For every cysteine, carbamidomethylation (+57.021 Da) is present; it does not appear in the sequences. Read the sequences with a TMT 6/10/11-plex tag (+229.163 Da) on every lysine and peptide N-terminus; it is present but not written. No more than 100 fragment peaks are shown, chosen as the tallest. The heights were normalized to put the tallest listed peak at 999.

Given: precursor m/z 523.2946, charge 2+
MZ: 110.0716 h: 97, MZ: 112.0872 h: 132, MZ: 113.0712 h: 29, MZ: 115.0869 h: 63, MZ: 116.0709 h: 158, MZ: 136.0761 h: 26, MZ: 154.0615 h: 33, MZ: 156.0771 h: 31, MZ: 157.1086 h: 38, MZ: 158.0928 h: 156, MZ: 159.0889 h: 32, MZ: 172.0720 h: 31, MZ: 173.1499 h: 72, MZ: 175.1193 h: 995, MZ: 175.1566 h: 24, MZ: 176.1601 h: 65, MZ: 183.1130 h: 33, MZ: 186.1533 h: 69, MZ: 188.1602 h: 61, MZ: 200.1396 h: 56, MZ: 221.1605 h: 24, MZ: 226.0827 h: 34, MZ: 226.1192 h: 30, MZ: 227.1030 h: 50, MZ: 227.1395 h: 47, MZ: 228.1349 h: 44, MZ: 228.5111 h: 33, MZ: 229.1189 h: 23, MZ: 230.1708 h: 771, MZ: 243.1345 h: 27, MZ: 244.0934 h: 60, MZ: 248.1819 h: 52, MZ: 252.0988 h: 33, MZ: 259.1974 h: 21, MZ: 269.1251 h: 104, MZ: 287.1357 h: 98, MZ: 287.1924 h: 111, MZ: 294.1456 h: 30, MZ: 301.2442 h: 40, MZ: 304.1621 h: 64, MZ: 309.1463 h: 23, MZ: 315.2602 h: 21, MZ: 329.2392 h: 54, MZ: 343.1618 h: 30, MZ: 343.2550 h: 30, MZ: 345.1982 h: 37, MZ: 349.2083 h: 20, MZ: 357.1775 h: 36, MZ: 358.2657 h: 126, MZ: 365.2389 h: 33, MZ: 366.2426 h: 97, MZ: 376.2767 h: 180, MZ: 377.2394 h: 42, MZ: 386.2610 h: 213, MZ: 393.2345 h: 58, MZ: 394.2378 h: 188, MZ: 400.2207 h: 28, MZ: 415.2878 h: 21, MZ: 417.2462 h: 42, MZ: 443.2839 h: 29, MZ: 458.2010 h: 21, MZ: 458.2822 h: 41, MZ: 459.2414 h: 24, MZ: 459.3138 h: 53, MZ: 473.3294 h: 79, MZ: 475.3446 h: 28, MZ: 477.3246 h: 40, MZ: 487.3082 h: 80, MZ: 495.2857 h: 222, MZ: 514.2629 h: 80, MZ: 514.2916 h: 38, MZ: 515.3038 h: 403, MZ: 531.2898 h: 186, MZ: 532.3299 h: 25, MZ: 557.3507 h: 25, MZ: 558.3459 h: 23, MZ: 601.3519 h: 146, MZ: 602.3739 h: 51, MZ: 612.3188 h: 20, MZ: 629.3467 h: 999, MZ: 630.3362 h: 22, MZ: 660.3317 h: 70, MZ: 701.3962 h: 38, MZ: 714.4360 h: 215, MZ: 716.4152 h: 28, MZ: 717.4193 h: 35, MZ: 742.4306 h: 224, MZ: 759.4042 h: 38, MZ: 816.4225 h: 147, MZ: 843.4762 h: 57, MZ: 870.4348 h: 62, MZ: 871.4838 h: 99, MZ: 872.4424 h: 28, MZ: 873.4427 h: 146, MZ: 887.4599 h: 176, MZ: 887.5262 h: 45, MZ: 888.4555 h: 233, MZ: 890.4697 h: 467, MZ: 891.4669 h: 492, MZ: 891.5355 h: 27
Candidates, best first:
1) GVENIER	0.99
Modified residues: only the fixed ones
Chemical formula: C41[13C]4H77N12[15N]O15
Precursor mass error: -1.9 ppm
Bonds covered: 6 of 6
Protein match: DNA-directed RNA polymerase II subunit RPB1 (RPO21, P04050)
Observed mass: 1044.575 Da
Residues the ladder does not order: none
Labelled peaks: 175.1193 = y1; 304.1621 = y2; 417.2462 = y3; 531.2898 = y4; 660.3317 = y5; 759.4042 = y6; 287.1924 = b1; 386.2610 = b2; 515.3038 = b3; 629.3467 = b4; 742.4306 = b5; 157.1086 = y1-H2O; 158.0928 = y1-NH3; 287.1357 = y2-NH3; 400.2207 = y3-NH3; 514.2629 = y4-NH3; 612.3188 = b4-NH3; 259.1974 = a1; 358.2657 = a2; 487.3082 = a3; 601.3519 = a4; 714.4360 = a5; 514.2916 = parent-H2O 2+; 343.1618 = VEN internal; 357.1775 = ENI internal; 112.0872 = immonium R-NH3; 230.1708 = tag ion

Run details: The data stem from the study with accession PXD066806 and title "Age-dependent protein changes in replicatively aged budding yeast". Taxonomy: Saccharomyces cerevisiae. The sample: strain: BY4743 (diploid); material: isolated nuclei. Protease: trypsin. Instrument | Q Exactive.